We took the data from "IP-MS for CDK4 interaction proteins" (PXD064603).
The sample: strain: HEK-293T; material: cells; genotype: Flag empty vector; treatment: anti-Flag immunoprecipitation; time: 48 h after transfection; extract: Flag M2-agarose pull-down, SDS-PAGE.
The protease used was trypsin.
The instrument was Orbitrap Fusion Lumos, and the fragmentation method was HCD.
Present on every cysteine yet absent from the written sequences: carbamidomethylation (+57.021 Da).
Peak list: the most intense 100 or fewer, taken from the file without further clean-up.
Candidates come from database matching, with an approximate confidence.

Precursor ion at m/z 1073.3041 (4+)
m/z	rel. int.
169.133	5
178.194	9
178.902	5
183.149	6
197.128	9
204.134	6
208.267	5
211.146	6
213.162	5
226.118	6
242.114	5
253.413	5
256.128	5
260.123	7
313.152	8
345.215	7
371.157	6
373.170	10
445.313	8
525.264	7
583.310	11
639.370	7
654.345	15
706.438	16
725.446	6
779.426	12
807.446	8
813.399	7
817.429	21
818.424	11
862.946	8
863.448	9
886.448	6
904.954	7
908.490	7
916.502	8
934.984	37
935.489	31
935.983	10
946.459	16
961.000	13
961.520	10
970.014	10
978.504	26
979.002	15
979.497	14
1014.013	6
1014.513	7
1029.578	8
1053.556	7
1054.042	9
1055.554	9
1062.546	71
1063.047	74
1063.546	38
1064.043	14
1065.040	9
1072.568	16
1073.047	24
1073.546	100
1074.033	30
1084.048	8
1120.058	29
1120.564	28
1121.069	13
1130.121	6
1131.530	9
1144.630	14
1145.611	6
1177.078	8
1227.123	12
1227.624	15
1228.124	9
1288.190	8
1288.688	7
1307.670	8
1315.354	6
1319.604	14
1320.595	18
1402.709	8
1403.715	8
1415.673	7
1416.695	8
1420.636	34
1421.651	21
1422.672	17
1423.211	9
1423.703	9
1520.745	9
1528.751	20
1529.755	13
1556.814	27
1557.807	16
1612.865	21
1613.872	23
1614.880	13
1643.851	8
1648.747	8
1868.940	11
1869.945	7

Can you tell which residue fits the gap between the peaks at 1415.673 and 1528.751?
That is a gap of 113.078, so it matches leucine or isoleucine (L/I) (residue mass 113.084).

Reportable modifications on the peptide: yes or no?
None.

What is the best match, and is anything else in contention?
{"IGSDPLAYEPKEDLPVITIDPASPQSPESVDLVNEELKGK": 0.99}

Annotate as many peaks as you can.
169.133 [PV-CO internal] | 183.149 [PL-CO internal] | 197.128 [PV internal] | 204.134 [y2] | 211.146 [PL internal] | 213.162 [VI internal] | 226.118 [PQ internal] | 256.128 [PAS internal] | 313.152 [SPQ internal] | 371.157 [DPAS internal] | 373.170 [b4] | 445.313 [y4] | 583.310 [b6] | 639.370 [PVITID internal] | 654.345 [b7] | 813.399 [b15²⁺] | 817.429 [y7] | 862.946 [b16²⁺] | 863.448 [b16²⁺+i] | 886.448 [y16²⁺] | 916.502 [y8] | 934.984 [y17²⁺] | 935.489 [y17²⁺+i] | 935.983 [y17²⁺+2i] | 946.459 [b9] | 961.000 [b18-H2O²⁺] | 970.014 [b18²⁺] | 978.504 [y18²⁺] | 979.002 [y18²⁺+i] | 979.497 [y18²⁺+2i] | 1014.013 [y19²⁺] | 1014.513 [y19²⁺+i] | 1029.578 [y9] | 1053.556 [y20-H2O²⁺] | 1054.042 [y20-NH3²⁺] | 1062.546 [y20²⁺] | 1063.047 [y20²⁺+i] | 1063.546 [y20²⁺+2i] | 1064.043 [y20²⁺+3i] | 1084.048 [b20²⁺] | 1120.058 [y21²⁺] | 1120.564 [y21²⁺+i] | 1121.069 [y21²⁺+2i] | 1144.630 [y10] | 1227.123 [y23²⁺] | 1227.624 [y23²⁺+i] | 1228.124 [y23²⁺+2i] | 1415.673 [b13] | 1528.751 [b14] | 1529.755 [b14+i] | 1556.814 [y14] | 1557.807 [y14+i] | 1643.851 [y15] | 1868.940 [y17] | 1869.945 [y17+i]